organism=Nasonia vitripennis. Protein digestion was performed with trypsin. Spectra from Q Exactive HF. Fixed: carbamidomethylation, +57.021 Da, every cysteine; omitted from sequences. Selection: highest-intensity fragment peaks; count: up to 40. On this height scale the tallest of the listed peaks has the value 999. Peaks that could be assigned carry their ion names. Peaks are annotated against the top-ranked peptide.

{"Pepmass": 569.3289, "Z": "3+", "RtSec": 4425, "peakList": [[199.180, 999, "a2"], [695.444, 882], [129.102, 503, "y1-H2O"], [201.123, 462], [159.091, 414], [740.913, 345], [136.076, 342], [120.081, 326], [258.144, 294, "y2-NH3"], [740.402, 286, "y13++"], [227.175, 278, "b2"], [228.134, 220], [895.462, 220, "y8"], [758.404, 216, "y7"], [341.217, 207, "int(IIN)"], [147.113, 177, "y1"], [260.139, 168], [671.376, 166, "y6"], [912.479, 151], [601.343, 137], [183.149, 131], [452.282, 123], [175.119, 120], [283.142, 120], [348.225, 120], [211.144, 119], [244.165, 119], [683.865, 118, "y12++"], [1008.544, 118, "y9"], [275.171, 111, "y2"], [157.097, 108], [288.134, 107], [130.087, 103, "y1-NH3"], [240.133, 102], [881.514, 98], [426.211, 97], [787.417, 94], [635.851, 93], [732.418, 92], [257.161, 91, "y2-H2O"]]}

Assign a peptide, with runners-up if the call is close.
* LIINLMLHSPDAIQK [almost certain, 99%]